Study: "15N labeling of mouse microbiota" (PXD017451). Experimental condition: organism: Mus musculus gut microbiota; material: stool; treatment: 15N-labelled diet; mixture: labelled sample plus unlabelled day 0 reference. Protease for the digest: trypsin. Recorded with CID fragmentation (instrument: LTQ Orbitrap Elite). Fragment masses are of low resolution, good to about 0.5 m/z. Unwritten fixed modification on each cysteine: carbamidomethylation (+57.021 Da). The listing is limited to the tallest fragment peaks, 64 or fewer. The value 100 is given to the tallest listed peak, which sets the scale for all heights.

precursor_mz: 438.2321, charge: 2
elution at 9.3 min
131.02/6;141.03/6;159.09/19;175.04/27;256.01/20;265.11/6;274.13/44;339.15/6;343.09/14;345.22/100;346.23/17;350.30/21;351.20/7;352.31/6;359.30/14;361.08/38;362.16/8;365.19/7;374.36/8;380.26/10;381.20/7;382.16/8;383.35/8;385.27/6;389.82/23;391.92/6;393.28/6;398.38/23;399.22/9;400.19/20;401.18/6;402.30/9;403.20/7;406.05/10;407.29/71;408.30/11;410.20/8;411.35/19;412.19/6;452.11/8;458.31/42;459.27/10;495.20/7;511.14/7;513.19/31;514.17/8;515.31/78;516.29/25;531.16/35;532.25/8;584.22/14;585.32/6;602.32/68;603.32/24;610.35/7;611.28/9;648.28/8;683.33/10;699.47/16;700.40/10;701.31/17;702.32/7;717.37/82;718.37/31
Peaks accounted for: 175.04: y1, 345.22: y3, 458.31: y4, 515.31: y5, 602.32: y6, 717.37: y7, 359.30: y7^2, 159.09: b2, 361.08: b4, 531.16: b6, 701.31: b8, 141.03: b2-H2O, 256.01: b3-H2O, 343.09: b4-H2O, 400.19: b5-H2O, 513.19: b6-H2O, 584.22: b7-H2O, 683.33: b8-H2O, 131.02: a2, 274.13: y2 or b3, 362.16: b4+i, 401.18: b5-H2O+i, 459.27: y4+i, 514.17: b6-H2O+i, 516.29: y5+i, 532.25: b6+i, 603.32: y6+i, 702.32: b8+i, 718.37: y7+i
ID: GTDSGLAVR
Chance of being right: 99%
Mods: none
Molecular formula: C35H62N12O14
Matched intensity: 67%
Termini: one end was not made by the enzyme